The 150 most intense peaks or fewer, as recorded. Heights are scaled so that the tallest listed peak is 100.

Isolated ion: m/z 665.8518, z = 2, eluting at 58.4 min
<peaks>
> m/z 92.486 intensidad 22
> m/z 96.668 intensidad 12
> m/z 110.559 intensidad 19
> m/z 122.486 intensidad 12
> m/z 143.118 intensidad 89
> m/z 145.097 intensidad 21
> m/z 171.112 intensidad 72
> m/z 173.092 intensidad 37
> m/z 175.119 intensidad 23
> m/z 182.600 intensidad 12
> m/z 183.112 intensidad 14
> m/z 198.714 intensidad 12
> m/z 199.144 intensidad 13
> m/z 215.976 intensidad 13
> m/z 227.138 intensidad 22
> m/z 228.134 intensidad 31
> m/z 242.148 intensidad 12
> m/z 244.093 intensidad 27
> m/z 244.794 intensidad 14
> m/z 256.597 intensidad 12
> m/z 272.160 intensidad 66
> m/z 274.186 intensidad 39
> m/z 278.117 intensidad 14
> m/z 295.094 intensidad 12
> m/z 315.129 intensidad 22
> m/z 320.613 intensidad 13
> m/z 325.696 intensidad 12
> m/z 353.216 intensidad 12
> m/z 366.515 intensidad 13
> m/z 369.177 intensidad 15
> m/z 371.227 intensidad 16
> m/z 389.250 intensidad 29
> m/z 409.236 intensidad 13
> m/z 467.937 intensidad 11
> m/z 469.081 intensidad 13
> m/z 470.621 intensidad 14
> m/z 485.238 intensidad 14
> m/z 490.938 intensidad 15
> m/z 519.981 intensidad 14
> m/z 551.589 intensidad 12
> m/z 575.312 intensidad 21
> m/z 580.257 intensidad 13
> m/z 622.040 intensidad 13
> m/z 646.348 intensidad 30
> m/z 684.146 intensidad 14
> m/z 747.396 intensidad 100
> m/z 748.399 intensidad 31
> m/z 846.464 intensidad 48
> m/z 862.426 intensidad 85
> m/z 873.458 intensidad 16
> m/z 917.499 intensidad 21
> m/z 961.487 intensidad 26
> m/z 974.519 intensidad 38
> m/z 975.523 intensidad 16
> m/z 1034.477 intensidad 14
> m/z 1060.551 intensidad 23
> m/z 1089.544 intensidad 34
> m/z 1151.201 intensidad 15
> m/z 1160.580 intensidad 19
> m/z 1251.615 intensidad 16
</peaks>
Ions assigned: y1 +R 175.119 | y3 +LT 389.250 | y5 +AD 575.312 | y6 +A 646.348 | y7 +T 747.396 | y8 +V 846.464 | y9 +A 917.499 | y10 +G 974.519 | y11 +D 1089.544 | y12 +A 1160.580 | b2 +AV 171.112 | b3 +A 242.148 | b6 +DGA 485.238 | a2 143.118 | int. GAV 228.134 | int. ADG 244.093 | int. AVT 272.160 | int. ADGA 315.129 | y7 13C 748.399 | y10 13C 975.523
First choice: AVADGAVTAADLTR - 0.99
Mods: none
Formula: C55H95N17O21
Calculated monoisotopic mass: 1329.6888 Da
Precursor mass error: +0.2 ppm
Cleavages seen: 10 of 13
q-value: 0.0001
Organism: Sparus aurata

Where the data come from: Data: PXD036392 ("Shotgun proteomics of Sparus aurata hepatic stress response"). Sample from Sparus aurata. Sample details: material: liver; trial: hypoxia; time: 48 h. Protein cleavage by trypsin. Acquired on Q Exactive.